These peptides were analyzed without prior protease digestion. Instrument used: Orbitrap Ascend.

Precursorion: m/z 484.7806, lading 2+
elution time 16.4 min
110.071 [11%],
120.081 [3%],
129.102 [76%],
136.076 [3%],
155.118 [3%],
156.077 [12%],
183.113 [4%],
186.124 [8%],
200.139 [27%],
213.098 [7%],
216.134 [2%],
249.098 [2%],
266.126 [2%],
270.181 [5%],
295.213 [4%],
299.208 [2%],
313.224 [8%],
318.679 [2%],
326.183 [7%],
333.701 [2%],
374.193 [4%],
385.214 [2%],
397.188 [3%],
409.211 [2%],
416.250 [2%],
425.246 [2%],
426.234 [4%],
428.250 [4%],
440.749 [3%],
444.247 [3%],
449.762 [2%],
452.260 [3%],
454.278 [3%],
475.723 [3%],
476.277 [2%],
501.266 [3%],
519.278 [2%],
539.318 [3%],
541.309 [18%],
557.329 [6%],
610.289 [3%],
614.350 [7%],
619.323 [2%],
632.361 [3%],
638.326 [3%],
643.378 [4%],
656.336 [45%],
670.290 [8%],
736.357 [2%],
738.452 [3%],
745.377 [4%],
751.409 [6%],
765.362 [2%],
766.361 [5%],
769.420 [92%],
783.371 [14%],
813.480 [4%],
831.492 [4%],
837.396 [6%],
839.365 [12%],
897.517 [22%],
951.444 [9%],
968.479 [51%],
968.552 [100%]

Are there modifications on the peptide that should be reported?
Modifications to report: none.

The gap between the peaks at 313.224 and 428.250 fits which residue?
The observed gap, 115.026, agrees with the residue mass of aspartate (D), 115.027.

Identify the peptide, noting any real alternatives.
1. AKIDSKLGH, almost certain

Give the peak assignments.
110.071: H immonium | 156.077: y1 | 183.113: b2-NH3 | 200.139: b2 | 213.098: y2 | 216.134: internal-SK | 295.213: b3-H2O | 299.208: internal-KLG | 313.224: b3 | 326.183: y3 | 385.214: y7++ | 428.250: b4 | 440.749: y8-NH3++ | 444.247: internal-KIDS | 454.278: y4 | 541.309: y5 | 638.326: y6-H2O | 643.378: b6 | 656.336: y6 | 738.452: b7-H2O | 751.409: y7-H2O | 769.420: y7 | 813.480: b8 | 897.517: y8 | 968.552: prec

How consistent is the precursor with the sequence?
Calc. m/z 484.7798, error +1.6 ppm.